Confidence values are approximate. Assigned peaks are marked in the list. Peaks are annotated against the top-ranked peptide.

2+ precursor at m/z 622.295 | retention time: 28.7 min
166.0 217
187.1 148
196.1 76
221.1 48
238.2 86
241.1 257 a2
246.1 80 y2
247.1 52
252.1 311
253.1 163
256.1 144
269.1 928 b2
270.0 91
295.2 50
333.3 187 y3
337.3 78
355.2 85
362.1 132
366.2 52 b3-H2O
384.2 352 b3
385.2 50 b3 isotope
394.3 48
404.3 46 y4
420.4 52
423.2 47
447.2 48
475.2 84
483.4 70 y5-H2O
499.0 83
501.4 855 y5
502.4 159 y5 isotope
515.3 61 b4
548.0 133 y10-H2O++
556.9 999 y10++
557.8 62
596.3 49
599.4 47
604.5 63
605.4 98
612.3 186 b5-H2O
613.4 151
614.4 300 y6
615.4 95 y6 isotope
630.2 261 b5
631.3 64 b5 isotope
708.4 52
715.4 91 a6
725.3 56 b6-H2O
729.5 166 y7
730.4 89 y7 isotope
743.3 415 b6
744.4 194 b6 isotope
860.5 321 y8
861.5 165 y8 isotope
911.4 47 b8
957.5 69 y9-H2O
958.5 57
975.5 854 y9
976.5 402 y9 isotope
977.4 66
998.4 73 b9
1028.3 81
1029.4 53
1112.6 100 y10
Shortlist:
* MHDMDIPASVK, near certain
Modified residues: none
Elemental formula: C52H86N14O17S2
Calculated monoisotopic mass: 1242.5737 Da
Observed mass: 1242.575 Da

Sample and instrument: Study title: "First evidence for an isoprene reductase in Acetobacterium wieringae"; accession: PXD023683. The sample: organism: enrichment culture (Acetobacterium wieringae and Comamonas sp.); material: cells; medium: H2/bicarbonate minimal medium; treatment: isoprene; time: 10 days. Cleaved with trypsin. Fragmentation: HCD; instrument: Orbitrap Fusion Lumos. MS2 resolution: low (0.5 m/z tolerance).